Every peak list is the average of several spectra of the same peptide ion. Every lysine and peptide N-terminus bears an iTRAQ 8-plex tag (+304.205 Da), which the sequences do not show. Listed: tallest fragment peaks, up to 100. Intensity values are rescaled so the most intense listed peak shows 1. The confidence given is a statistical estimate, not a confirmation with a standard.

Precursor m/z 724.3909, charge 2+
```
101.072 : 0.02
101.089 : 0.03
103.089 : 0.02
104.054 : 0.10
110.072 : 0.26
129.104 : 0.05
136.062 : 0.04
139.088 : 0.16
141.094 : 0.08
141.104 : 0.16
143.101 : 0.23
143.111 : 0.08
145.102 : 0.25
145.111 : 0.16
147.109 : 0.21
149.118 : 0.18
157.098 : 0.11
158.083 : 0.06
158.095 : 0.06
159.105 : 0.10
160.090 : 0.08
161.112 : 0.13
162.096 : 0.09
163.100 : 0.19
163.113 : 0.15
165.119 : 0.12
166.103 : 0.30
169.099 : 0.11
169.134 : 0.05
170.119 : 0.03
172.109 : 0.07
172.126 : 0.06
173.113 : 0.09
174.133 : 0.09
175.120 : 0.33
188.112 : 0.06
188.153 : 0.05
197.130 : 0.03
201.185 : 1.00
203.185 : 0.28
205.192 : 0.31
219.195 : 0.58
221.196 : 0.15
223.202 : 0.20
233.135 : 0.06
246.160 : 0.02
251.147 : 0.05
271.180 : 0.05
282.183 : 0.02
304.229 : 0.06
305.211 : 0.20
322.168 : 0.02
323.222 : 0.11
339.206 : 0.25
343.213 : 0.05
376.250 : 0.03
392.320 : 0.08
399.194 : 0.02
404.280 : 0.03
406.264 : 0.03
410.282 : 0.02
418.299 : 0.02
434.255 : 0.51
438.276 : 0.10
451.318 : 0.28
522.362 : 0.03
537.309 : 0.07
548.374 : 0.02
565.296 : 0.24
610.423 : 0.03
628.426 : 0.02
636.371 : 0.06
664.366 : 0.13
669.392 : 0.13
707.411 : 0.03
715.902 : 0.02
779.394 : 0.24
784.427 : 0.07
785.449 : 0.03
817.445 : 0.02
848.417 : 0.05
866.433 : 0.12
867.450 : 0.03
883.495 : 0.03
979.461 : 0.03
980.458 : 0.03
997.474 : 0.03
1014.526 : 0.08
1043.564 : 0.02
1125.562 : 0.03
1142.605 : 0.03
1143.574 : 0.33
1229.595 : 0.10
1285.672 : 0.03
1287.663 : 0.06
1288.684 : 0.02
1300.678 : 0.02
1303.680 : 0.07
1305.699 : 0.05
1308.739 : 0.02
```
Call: EMVDSMK, probability 99%
Chemical formula: C47[13C]14H106N14[15N]2O19S2
Monoisotopic mass: 1446.7672 Da
Intensity explained: 22%
Bonds covered: 6 of 6
Organism: Escherichia coli
Order not shown by the fragments: none
Labelled peaks: {"451.318": "y1 +K", "669.392": "y3 +SM", "784.427": "y4 +D", "883.495": "y5 +V", "1014.526": "y6 +M", "434.255": "b1 +E", "565.296": "b2 +M", "664.366": "b3 +V", "779.394": "b4 +D", "866.433": "b5 +S", "997.474": "b6 +M", "848.417": "b5-H2O", "979.461": "b6-H2O", "406.264": "a1", "537.309": "a2", "636.371": "a3", "104.054": "imm M", "305.211": "whole tag", "867.450": "b5 isotope", "980.458": "b6-H2O isotope"}

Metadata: organism=Escherichia coli. Fragmentation used: HCD.